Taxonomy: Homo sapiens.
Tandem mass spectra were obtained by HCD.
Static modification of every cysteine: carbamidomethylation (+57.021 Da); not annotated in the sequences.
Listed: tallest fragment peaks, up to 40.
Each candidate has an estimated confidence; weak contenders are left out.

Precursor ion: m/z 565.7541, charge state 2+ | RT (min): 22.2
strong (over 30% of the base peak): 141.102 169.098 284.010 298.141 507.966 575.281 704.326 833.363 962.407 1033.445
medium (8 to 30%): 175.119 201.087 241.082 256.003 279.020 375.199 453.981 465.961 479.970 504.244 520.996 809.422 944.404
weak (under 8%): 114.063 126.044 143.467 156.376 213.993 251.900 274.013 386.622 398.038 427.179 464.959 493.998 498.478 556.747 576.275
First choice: PAEEEAEAQ[+0.9840]R
Certainty: 0.99
Formula: C45H71N13O21
Mass error: +4.3 ppm
Matched intensity: 71%
Bond coverage: 8 of 9
From protein: Protein FAM43A (FAM43A, Q8N2R8)
Protein positions: 291-300
Species: Homo sapiens
Residues whose order the peaks leave open: A8-Q9
Interpreted peaks: y1 at 175.119; y3 at 375.199; y4 at 504.244; y5 at 575.281; y6 at 704.326; y7 at 833.363; y8 at 962.407; y9 at 1033.445; b2 at 169.098; b3 at 298.141; b4 at 427.179; y8-H2O at 944.404; a2 at 141.102; precursor-H2O++ at 556.747; internal AE at 201.087